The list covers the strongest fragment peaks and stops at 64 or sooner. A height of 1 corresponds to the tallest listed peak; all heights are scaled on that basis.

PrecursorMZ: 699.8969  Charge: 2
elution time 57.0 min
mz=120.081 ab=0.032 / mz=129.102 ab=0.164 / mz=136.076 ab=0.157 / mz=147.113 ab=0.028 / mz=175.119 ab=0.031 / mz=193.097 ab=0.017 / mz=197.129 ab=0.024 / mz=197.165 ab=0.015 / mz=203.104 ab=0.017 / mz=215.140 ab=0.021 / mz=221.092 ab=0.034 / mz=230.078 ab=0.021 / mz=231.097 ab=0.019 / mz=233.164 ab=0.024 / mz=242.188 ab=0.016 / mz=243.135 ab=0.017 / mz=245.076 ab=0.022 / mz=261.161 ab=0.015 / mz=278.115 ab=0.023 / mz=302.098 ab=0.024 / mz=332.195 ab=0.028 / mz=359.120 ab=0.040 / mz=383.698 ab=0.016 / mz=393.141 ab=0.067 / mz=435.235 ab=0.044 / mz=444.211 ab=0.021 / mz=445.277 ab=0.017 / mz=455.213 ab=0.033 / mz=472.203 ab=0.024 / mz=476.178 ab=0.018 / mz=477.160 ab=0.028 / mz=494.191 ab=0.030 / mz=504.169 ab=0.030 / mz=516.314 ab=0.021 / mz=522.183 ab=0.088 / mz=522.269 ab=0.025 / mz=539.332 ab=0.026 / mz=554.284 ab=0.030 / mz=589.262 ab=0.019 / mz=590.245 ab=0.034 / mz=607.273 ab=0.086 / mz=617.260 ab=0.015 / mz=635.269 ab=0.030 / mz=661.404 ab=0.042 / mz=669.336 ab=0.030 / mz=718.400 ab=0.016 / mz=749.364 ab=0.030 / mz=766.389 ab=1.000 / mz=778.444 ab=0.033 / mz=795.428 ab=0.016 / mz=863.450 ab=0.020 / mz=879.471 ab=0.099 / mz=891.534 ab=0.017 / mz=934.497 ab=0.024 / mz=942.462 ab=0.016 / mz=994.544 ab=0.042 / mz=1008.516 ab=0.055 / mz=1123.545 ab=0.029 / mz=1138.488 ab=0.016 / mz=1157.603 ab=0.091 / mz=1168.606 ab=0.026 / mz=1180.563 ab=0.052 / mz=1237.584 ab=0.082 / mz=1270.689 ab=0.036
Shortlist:
  KLYCIYVAIGQK (prob. 0.99)
Modified residues: none; Chemical formula: C66H107N15O16S; Monoisotopic mass: 1397.7741 Da; Error: +3.7 ppm; Intensity explained: 51%; Source protein: ATP synthase F(1) complex subunit alpha, mitochondrial (Atp5f1a, Q03265); Position in protein: 241-252; Protein's organism: Mus musculus; Order taken from the database: Y6-V7, G10-Q11
Fragment ions: y1-H2O 129.10 | immonium Y 136.08 | y1 147.11 | b2 242.19 | y3 332.20 | b6-H2O^2 383.70 | y4 445.28 | y5 516.31 | b6-H2O 766.39 | y7 778.44 | y8 891.53 | y9 994.54 | y10 1157.60 | y11 1270.69

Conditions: Species of origin: Mus musculus. The study asks how loss of TNFα in muscle affects myoblast differentiation and which proteins in the TNFα pathway change. Primary myoblasts from floxed control and TNFα conditional knockout mice were differentiated for 2 days, and their nuclear and cytoplasmic proteins were profiled separately. The digestion used trypsin. MS2 spectra: HCD, acquired on Orbitrap Exploris 480.